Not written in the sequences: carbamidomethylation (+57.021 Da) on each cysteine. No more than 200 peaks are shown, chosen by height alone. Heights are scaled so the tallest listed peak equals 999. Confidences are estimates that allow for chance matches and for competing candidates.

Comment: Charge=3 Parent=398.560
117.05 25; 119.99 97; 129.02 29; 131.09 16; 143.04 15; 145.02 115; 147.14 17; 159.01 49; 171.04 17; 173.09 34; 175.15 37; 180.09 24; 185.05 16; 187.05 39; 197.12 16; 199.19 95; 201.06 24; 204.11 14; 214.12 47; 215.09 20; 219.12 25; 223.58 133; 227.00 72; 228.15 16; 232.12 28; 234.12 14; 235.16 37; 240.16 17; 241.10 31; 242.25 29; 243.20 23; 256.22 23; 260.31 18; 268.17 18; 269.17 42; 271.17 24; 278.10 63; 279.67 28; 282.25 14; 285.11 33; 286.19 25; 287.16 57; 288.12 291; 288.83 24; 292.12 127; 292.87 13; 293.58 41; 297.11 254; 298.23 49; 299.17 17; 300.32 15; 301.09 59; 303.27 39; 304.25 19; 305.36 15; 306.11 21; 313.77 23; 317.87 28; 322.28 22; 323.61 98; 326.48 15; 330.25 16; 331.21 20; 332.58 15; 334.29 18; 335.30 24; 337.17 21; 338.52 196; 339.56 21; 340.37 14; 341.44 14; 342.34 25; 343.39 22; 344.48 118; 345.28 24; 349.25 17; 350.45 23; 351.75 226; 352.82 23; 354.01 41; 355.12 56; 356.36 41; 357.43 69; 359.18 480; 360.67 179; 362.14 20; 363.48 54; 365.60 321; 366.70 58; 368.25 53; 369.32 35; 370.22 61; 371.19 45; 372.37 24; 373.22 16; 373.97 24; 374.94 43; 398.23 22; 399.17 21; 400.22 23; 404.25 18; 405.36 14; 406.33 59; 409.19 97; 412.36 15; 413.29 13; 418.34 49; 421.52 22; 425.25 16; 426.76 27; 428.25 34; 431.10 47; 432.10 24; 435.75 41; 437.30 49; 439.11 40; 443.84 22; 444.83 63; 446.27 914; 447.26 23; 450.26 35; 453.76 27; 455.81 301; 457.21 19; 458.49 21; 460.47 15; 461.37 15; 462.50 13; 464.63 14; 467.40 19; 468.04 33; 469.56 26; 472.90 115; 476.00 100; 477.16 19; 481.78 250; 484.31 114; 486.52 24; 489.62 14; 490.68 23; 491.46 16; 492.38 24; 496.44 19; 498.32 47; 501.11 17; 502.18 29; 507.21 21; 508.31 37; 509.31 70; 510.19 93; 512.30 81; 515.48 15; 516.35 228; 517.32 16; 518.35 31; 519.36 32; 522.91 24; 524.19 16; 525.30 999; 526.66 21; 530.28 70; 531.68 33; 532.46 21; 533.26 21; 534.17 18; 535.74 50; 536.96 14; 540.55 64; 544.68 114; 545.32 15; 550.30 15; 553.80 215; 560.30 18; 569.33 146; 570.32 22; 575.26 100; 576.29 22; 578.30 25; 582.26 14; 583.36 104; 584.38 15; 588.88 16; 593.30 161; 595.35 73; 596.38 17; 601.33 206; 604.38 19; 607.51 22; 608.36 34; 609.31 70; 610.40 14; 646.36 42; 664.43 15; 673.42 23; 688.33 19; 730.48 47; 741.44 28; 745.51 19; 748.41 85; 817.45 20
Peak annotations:
175.15	y1
288.12	y2
359.18	y3
446.27	y4
223.58	y4^2
593.30	y5
297.11	y5^2
481.78	y9^2
525.30	y10^2
553.80	y11^2
145.02	b2
232.12	b3
530.28	b6
601.33	b7
748.41	b8
510.19	b11^2
575.26	y5-18
323.61	y6-18^2
472.90	y9-18^2
516.35	y10-18^2
365.60	b8-18^2
409.19	b9-18^2
119.99	imm F
447.26	y4+i
Top hit: SGSAKVAFSAIR
ID confidence: very high
Elemental formula: C52H88N16O16
Calculated mass: 1192.6564 Da
Intensity explained: 46%
Cleavages seen: 9 of 11
Order not fixed by the main ion series: A4-V6

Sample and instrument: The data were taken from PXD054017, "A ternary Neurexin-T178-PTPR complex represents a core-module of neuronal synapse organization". Species in the dataset: Mus musculus and Rattus norvegicus. Recorded for this sample: material: brain membrane fraction; treatment: affinity purification with anti-NRX1-3; method: Orbitrap Elite, CID top10. The peptides result from digestion with trypsin. Note that fragmentation was by CID. Expect fragment mass errors of up to 0.5 m/z.